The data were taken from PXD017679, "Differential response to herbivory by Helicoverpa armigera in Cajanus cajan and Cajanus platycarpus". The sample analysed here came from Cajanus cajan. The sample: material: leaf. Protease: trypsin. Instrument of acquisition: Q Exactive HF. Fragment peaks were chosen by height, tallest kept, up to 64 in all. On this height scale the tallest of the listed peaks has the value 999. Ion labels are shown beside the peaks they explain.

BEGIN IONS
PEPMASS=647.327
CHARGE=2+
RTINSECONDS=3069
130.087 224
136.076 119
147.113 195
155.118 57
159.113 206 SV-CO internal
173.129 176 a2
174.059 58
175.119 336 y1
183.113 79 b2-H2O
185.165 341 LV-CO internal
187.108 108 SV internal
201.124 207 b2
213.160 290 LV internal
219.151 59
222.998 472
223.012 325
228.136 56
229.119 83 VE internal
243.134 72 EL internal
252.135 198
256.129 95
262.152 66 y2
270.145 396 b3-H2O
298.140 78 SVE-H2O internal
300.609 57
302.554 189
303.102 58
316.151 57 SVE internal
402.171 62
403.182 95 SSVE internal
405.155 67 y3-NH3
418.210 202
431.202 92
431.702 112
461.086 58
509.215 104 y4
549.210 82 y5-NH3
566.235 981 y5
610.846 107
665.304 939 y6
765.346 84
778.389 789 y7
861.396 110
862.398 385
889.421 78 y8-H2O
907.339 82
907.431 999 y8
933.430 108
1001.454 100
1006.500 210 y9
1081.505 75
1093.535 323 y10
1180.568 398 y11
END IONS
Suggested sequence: ISSVELVGSC(cam)SR
Certainty: confident
Other possibilities: none in contention
Modified residues: carbamidomethylation on C10
Theoretical neutral mass: 1292.6395 Da
Explained intensity: 67%
From protein: Heat shock 70 kDa protein 4L (KK1_025965, A0A151SBP1)
Protein positions: 291-302
Measured neutral mass: 1292.639 Da
Residues whose order the peaks leave open: S9-C10